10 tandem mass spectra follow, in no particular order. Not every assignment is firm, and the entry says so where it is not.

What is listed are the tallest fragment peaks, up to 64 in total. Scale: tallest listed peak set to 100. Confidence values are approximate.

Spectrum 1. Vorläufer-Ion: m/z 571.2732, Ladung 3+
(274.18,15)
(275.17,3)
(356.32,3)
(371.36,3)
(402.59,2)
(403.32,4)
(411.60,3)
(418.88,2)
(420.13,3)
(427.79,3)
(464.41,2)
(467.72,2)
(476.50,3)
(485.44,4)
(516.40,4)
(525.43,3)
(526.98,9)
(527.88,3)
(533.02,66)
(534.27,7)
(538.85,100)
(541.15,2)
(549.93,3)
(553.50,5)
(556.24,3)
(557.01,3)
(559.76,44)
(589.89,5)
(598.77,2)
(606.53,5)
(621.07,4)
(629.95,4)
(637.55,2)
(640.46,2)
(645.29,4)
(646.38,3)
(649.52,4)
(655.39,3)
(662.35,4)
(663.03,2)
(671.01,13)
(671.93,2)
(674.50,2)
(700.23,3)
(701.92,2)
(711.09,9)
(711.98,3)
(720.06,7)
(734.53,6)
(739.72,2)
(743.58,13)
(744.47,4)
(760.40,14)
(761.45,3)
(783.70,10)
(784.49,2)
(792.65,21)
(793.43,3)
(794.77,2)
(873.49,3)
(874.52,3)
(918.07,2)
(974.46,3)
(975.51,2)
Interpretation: KSAS[Phospho]FHTLDELEVR
ID confidence: 60%
Lower-ranked matches: KS[Phospho]ASFHTLDELEVR (35%)
Measured neutral mass: 1710.798 Da
Labelled peaks (first sequence):
274.18 y2
403.32 y3
427.79 b8-98^2+
485.44 b9-98^2+
516.40 y4
538.85 precursor-98^3+
549.93 b10-98^2+
606.53 b11-98^2+
629.95 y10^2+
640.46 b6-98
645.29 y5
655.39 b11^2+
671.01 b12-98^2+
711.09 b12-18^2+
743.58 y13-98^2+
760.40 y6
761.45 y6 13C
783.70 y13-18^2+ or y13-17^2+
792.65 y13^2+
873.49 y7
974.46 y8
975.51 y8 13C

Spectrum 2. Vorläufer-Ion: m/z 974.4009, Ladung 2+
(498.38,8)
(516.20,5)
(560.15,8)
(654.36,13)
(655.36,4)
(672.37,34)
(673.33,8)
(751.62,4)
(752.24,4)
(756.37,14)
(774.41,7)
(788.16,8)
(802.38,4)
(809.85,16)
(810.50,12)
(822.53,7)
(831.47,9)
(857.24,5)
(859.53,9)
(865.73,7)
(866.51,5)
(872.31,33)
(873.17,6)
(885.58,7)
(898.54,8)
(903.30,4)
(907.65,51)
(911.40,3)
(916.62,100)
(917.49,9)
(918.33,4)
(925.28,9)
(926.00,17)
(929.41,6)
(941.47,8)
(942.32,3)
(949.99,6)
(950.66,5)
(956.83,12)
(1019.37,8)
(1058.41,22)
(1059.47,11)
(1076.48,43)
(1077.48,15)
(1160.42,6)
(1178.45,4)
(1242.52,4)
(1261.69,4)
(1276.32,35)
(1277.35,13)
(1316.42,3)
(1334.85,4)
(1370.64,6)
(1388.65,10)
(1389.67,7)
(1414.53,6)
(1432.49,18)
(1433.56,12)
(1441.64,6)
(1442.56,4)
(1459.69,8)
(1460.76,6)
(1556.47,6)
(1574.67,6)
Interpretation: ETVWRPC[Carbamidomethyl]FPSQADSS[Phospho]T
ID confidence: 50%
Lower-ranked matches: ETVWRPC[Carbamidomethyl]FPSQADS[Phospho]ST (35%); ETVWRPC[Carbamidomethyl]FPSQADSST[Phospho] (15%)
Measured neutral mass: 1946.787 Da
Labelled peaks (first sequence):
498.38 b4-18
516.20 b4
560.15 y5
654.36 b5-18
672.37 b5
673.33 b5 13C
752.24 b6-17
774.41 y8-98
809.85 y13^2+
810.50 y14-98^2+
831.47 b14^2+
859.53 y14^2+
872.31 y8
873.17 y8 13C
911.40 b7-18
925.28 precursor-98^2+
929.41 b7
1019.37 y9
1058.41 b8-18
1076.48 b8
1077.48 b8 13C
1178.45 y11-98
1242.52 b10-18
1276.32 y11
1277.35 y11 13C
1370.64 b11-18
1388.65 b11
1389.67 b11 13C
1414.53 y12-18
1432.49 y12
1433.56 y12 13C
1441.64 b12-18
1459.69 b12
1460.76 b12 13C
1574.67 b13

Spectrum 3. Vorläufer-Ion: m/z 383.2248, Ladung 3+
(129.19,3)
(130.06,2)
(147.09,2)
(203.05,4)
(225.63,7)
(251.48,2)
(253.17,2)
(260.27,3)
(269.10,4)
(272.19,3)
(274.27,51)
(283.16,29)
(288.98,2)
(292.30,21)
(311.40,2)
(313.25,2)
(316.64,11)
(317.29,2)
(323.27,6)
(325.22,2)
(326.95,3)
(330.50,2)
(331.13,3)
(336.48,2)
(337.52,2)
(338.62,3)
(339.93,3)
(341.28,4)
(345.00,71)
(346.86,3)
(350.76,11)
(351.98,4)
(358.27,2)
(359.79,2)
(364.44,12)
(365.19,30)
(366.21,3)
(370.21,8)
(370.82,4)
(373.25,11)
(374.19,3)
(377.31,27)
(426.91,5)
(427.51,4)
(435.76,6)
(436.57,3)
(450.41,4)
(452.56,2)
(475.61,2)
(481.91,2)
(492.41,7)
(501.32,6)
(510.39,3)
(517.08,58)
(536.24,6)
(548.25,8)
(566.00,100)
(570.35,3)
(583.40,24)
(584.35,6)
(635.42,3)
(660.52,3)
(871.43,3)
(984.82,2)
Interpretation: QS[Phospho]LRPIILK
ID confidence: 99%
Lower-ranked matches: none
Elemental formula: C49H91N14O15P | Measured neutral mass: 1146.653 Da
Labelled peaks:
147.09 y1
260.27 y2
274.27 b4-18^2+
283.16 b4^2+ or b5-98^2+
292.30 y5^2+
350.76 precursor-98^3+
373.25 y3
374.19 y3 13C
377.31 precursor-18^3+
426.91 y7^2+
452.56 b8-98^2+
510.39 y8^2+
583.40 y5
584.35 y5 13C

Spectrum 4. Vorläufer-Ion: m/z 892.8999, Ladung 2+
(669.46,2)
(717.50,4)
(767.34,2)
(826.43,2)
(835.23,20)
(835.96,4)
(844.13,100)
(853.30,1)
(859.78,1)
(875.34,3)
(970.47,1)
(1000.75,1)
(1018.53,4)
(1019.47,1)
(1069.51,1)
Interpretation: RKS[Phospho]LSDGEDNVNNTR
ID confidence: 30%
Lower-ranked matches: RKSLS[Phospho]DGEDNVNNTR (25%)
Measured neutral mass: 1783.785 Da
Labelled peaks (first sequence):
669.46 b6-98
717.50 y6
767.34 b6
844.13 precursor-98^2+
970.47 b9-98
1018.53 y9
1019.47 y9 13C

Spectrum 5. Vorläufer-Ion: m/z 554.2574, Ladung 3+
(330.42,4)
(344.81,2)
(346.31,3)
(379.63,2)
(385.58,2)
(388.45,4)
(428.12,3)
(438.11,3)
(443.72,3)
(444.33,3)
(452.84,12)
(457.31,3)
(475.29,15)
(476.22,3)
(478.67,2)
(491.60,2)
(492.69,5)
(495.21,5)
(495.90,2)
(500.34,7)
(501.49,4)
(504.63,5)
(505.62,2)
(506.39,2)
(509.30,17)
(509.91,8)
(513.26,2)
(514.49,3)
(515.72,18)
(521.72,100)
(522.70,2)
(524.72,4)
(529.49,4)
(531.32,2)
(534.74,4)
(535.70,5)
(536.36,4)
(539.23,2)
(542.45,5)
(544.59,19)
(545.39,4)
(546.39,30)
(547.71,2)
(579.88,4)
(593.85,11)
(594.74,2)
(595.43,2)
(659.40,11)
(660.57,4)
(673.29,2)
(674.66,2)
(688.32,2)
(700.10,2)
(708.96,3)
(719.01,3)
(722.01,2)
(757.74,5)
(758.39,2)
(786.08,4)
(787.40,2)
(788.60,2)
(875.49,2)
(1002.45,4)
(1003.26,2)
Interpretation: GS[Phospho]YRELSEIAEQAK
ID confidence: 95%
Lower-ranked matches: none
Elemental formula: C67H110N19O28P | Measured neutral mass: 1659.750 Da
Labelled peaks:
346.31 y3
388.45 b7-98^2+
452.84 b8-98^2+
457.31 y4-18
475.29 y4
476.22 y4 13C
509.30 b9-98^2+
521.72 precursor-98^3+
544.59 b10-98^2+ or b4
546.39 y5
593.85 b10^2+
659.40 y6
660.57 y6 13C
688.32 b6-98
708.96 b13-98^2+
719.01 y12^2+
788.60 y7
875.49 y8
1002.45 b8
1003.26 b8 13C

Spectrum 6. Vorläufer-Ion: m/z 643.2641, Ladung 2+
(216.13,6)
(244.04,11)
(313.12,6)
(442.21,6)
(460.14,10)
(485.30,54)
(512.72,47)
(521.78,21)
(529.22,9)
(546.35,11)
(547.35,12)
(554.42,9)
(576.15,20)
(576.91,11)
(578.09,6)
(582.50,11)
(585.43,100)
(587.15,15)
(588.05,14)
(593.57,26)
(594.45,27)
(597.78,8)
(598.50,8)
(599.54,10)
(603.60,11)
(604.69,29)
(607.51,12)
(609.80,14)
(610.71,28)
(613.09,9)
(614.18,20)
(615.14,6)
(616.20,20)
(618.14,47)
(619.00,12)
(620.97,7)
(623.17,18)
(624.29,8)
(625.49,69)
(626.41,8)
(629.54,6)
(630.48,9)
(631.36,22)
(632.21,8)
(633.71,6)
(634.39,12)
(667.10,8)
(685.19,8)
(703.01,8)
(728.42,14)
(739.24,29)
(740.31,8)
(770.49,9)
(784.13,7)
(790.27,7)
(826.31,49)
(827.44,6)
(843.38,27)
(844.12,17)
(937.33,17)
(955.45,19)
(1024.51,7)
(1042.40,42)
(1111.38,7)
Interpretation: GWSESSS[Phospho]PNVR
ID confidence: 95%
Lower-ranked matches: none
Elemental formula: C50H77N16O22P | Measured neutral mass: 1284.514 Da
Labelled peaks:
216.13 a2
244.04 b2
313.12 b3-18
442.21 b4-18
460.14 b4
485.30 y4
512.72 y9-18^2+
521.78 y9^2+
529.22 b5-18
594.45 precursor-98^2+
616.20 b6-18
634.39 precursor-18^2+
728.42 y7-98
739.24 y6
740.31 y6 13C
826.31 y7
827.44 y7 13C
937.33 y8-18
955.45 y8
1024.51 y9-18
1042.40 y9
1111.38 b10

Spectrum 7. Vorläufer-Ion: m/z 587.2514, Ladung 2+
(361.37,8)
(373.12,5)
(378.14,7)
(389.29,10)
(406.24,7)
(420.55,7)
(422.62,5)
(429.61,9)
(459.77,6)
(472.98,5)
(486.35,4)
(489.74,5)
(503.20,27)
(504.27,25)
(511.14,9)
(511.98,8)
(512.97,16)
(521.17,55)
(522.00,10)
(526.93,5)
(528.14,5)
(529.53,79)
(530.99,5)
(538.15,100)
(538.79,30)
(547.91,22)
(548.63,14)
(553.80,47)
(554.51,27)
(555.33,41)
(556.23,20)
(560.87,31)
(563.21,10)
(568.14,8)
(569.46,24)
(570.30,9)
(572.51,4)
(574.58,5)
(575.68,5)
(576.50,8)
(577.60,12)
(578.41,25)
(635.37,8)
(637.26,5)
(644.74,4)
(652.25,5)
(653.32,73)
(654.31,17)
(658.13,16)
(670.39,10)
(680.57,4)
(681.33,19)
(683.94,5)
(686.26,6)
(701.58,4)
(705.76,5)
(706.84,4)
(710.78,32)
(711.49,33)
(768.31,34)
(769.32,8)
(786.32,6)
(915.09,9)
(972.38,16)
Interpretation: SNGFDPS[Phospho]TRL
ID confidence: 80%
Lower-ranked matches: SNGFDPST[Phospho]RL (20%)
Protein: Sugar transport protein 13 (STP13, Q94AZ2) | Taxon: Arabidopsis thaliana | Measured neutral mass: 1172.488 Da
Labelled peaks (first sequence):
378.14 a4
389.29 y3
406.24 b4
503.20 b5-18
521.17 b5
522.00 b5 13C
538.15 precursor-98^2+
555.33 y5-98
556.23 y4
578.41 precursor-18^2+
635.37 y5-18
653.32 y5
654.31 y5 13C
670.39 y6-98
768.31 y6
769.32 y6 13C
972.38 y8

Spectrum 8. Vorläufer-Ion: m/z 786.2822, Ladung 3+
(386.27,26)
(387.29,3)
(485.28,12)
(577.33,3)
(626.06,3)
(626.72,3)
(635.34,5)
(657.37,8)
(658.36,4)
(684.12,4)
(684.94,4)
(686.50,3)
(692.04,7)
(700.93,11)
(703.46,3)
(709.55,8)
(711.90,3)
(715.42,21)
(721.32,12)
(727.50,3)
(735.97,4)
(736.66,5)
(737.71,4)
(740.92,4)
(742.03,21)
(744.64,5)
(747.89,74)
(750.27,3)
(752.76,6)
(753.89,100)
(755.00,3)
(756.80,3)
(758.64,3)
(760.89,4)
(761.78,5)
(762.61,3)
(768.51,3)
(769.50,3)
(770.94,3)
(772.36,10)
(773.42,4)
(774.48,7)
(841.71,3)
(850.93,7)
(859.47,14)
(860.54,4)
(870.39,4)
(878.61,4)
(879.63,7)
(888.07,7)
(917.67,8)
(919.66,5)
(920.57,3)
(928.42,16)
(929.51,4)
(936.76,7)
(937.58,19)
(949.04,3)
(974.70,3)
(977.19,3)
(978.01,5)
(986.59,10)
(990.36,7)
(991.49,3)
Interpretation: NS[Phospho]QNSC[Carbamidomethyl]RSS[Phospho]GEMSDGDVPGGR
ID confidence: 40%
Lower-ranked matches: NS[Phospho]QNSC[Carbamidomethyl]RS[Phospho]SGEMSDGDVPGGR (35%); NS[Phospho]QNS[Phospho]C[Carbamidomethyl]RSSGEMSDGDVPGGR (10%); NSQNS[Phospho]C[Carbamidomethyl]RSS[Phospho]GEMSDGDVPGGR (5%)
Measured neutral mass: 2355.825 Da
Labelled peaks (first sequence):
386.27 y4
387.29 y4 13C
485.28 y5
635.34 b11-98^2+
657.37 y7
658.36 y7 13C
700.93 b12-98^2+
747.89 y20^3+
753.89 precursor-98^3+
772.36 y8
773.42 y8 13C
859.47 y9
860.54 y9 13C
937.58 b17-98^2+
986.59 b17^2+
990.36 y10
991.49 y10 13C

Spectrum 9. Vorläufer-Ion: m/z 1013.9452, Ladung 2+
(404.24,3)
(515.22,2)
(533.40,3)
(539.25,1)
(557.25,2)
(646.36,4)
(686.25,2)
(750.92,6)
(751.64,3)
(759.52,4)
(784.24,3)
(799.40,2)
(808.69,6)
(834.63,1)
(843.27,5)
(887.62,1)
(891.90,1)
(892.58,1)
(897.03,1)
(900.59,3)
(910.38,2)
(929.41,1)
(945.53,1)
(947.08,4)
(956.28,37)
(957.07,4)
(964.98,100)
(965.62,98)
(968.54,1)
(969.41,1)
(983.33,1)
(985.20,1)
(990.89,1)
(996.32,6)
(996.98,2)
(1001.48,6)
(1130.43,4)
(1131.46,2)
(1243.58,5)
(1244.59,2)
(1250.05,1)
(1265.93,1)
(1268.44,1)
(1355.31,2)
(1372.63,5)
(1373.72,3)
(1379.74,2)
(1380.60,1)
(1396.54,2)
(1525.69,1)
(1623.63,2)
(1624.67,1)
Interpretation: [Acetyl]-SDS[Phospho]DKELENQIIEAGEK
ID confidence: 85%
Lower-ranked matches: [Acetyl]-S[Phospho]DSDKELENQIIEAGEK (10%)
Elemental formula: C80H132N21O38P | Measured neutral mass: 2025.876 Da
Labelled peaks (first sequence):
404.24 y4
533.40 y5
557.25 b5-98
646.36 y6
686.25 b6-98
750.92 y13^2+
759.52 y7
784.24 b6
799.40 b7-98
808.69 y14^2+
843.27 y15-98^2+
900.59 y16-98^2+
964.98 precursor-98^2+
1001.48 y9
1130.43 y10
1131.46 y10 13C
1243.58 y11
1244.59 y11 13C
1372.63 y12
1373.72 y12 13C
1396.54 b12-98
1525.69 b13-98

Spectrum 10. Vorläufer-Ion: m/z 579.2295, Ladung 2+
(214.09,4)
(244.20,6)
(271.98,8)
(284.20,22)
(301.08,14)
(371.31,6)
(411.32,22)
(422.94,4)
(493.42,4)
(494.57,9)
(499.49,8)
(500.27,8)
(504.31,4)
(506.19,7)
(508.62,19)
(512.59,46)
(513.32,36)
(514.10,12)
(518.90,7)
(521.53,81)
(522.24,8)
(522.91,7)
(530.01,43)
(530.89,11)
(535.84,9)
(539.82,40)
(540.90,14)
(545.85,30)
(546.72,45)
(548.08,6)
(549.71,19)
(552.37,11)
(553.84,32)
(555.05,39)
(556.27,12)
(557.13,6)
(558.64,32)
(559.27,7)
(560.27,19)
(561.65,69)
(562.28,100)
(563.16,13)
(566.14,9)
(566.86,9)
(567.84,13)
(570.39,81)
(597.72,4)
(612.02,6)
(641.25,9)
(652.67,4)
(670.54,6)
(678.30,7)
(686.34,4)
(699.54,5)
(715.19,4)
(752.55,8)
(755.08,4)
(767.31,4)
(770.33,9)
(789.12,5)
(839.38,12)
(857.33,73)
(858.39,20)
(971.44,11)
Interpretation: WNSEETS[Phospho]PK
ID confidence: 90%
Lower-ranked matches: WNSEET[Phospho]SPK (5%)
Elemental formula: C46H69N12O21P | Measured neutral mass: 1156.444 Da
Labelled peaks (first sequence):
244.20 y2
284.20 b2-17
301.08 b2
371.31 b3-17
411.32 y3
500.27 b4-17
512.59 y4
530.01 precursor-98^2+
570.39 precursor-18^2+
641.25 y5
770.33 y6
839.38 y7-18
857.33 y7
858.39 y7 13C
971.44 y8

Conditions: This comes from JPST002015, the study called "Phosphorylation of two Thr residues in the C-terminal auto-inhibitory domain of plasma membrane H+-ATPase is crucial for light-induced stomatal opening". This sample is of Arabidopsis thaliana origin. Guard cell protoplasts stopped with TCA; urea lysis, reduction/alkylation, Lys-C/trypsin digestion, phosphopeptide enrichment by HAMMOC (lactic acid-modified titania); nanoLC-MS/MS on C18, LTQ-Orbitrap, DDA top-10. The peptides come from proteins digested with trypsin. Data acquired on LTQ Orbitrap. Expect fragment mass errors of up to 0.5 m/z.